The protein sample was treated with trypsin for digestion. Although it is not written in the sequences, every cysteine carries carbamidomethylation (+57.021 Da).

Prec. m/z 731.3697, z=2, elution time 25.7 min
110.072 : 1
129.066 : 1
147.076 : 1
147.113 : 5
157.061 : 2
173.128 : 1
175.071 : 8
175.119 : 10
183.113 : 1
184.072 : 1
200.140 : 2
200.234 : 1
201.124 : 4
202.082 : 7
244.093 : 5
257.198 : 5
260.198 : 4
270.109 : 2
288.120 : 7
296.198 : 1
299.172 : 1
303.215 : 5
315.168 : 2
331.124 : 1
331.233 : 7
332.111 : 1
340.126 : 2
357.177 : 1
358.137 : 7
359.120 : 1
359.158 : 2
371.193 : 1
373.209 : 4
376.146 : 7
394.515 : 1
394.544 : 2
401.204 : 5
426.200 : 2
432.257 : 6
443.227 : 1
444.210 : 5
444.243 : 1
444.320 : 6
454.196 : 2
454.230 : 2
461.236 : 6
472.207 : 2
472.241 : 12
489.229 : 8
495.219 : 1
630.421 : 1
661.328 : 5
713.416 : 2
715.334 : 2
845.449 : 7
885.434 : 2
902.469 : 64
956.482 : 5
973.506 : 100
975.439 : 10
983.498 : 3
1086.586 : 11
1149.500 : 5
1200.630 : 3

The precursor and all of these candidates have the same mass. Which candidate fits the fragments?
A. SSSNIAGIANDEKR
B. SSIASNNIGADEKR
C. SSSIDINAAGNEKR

The answer is A. Matched ions (b and y): 12 for A, 5 for B and 5 for C.

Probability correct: 99%
Annotation:
129.066,int AG
147.076,a2
157.061,b2-H2O
175.071,b2
175.119,y1
184.072,int SN-H2O
202.082,int SN
244.093,b3-H2O
299.172,int NIA
303.215,y2
315.168,int SNI
358.137,b4-H2O
359.120,b4-NH3
376.146,b4
432.257,y3
443.227,y8-NH3 2+
461.236,a5
472.207,b5-NH3
489.229,b5
661.328,y5
715.334,y6-NH3
845.449,y7
885.434,y8-NH3
902.469,y8
956.482,y9-NH3
973.506,y9
1086.586,y10
1200.630,y11